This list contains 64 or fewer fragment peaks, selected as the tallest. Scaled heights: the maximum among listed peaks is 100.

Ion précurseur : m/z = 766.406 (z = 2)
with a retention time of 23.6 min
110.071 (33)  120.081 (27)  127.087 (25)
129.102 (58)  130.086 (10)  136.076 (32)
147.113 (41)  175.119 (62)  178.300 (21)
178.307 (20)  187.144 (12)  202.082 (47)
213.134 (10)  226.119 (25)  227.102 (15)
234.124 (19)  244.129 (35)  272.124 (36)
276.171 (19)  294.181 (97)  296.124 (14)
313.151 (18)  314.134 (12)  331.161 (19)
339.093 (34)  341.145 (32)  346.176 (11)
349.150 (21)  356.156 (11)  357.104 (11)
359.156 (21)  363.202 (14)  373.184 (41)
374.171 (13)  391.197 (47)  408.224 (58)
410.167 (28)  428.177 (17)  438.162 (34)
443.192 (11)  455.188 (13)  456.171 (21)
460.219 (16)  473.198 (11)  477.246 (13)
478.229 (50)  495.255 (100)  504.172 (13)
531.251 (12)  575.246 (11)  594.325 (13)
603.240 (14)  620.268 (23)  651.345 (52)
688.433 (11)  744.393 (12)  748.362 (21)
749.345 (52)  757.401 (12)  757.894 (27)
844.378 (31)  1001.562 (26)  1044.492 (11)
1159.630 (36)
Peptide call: RTDGTPSEISVTLR
Probability: 90%
Not ruled out: none found
Modified residues: none | Elemental formula: C63H110N20O24 | Theoretical neutral mass: 1530.8002 Da | Matched intensity: 16% | Precursor neutral mass: 1530.797 Da
Peak annotations:
- y1, 175.119
- b3-NH3, 356.156
- b3, 373.184
- b5, 531.251
- y6, 688.433
- p-H2O++, 757.401
- p-NH3++, 757.894
- b8, 844.378
- y9, 1001.562
- b10, 1044.492
- y11, 1159.630

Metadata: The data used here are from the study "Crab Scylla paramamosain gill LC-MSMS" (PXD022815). This one is from Scylla paramamosain. Enzyme: trypsin. The instrument in this experiment was Orbitrap Fusion Lumos; ions were fragmented by HCD.